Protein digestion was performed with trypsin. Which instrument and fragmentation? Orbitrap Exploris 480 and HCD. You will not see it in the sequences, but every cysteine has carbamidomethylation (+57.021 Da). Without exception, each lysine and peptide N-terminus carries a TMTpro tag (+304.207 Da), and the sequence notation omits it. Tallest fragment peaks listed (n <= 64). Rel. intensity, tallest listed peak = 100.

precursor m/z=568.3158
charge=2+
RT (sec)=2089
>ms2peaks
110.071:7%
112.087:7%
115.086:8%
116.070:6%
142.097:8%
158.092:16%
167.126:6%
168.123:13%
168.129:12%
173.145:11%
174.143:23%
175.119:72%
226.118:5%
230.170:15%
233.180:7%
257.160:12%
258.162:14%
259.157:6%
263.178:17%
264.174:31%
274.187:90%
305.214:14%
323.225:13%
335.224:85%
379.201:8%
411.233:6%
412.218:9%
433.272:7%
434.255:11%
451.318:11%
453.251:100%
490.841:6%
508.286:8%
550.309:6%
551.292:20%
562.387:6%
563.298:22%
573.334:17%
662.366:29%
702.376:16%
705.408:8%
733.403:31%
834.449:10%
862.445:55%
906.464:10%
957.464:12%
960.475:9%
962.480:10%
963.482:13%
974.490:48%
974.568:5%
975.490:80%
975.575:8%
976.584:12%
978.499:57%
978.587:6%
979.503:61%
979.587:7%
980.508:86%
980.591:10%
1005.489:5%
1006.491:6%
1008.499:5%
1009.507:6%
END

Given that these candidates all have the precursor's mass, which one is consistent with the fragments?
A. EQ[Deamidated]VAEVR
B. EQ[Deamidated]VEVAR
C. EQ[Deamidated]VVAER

Pick A, EQ[Deamidated]VAEVR. Matched b and y ions: 9 for A, 6 for B and 6 for C.

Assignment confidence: almost certain
Peaks accounted for:
175.119: y1+
274.187: y2+
573.334: y5+
702.376: y6+
434.255: b1+
563.298: b2+
662.366: b3+
733.403: b4+
862.445: b5+
158.092: y1-NH3+
257.160: y2-NH3+
705.408: a4+
834.449: a5+
112.087: immonium R-NH3
305.214: cleaved tag